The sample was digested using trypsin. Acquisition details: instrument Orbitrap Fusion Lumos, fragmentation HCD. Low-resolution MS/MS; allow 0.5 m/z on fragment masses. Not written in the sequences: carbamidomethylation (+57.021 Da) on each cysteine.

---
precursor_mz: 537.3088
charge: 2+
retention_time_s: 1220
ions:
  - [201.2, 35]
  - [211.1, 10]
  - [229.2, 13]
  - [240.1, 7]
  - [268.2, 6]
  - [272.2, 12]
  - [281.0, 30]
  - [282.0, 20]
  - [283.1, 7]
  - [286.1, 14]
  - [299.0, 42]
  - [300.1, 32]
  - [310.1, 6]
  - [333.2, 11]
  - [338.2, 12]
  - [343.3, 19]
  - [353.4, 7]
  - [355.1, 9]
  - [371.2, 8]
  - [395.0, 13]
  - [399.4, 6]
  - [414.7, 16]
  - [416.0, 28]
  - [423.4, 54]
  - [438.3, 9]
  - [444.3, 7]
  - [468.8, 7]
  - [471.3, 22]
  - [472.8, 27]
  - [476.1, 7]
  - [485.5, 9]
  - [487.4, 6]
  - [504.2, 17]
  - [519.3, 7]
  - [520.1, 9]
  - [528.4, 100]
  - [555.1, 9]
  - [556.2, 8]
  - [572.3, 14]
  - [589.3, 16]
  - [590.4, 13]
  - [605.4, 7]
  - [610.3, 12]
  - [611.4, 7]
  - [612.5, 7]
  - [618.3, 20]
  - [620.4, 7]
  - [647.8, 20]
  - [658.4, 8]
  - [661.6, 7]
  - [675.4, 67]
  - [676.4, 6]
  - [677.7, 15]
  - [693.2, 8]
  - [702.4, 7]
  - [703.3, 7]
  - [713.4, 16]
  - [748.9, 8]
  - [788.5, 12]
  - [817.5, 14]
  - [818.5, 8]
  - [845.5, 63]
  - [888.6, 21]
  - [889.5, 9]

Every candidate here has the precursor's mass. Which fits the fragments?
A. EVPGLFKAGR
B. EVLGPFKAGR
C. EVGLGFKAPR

The answer is EVGLGFKAPR, option C.

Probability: 0.99
Peak labels: y2 (272.2); y3 (343.3); y4 (471.3); y5 (618.3); y6 (675.4); y6++ (338.2); y7 (788.5); y7++ (395.0); y8 (845.5); y8++ (423.4); y9++ (472.8); b2 (229.2); b3 (286.1); y6-NH3 (658.4); b2-H2O (211.1); b3-H2O (268.2); b5-H2O (438.3); b7-H2O (713.4); a2 (201.2); a4 (371.2); p-H2O++ (528.4); y6 isotope (676.4)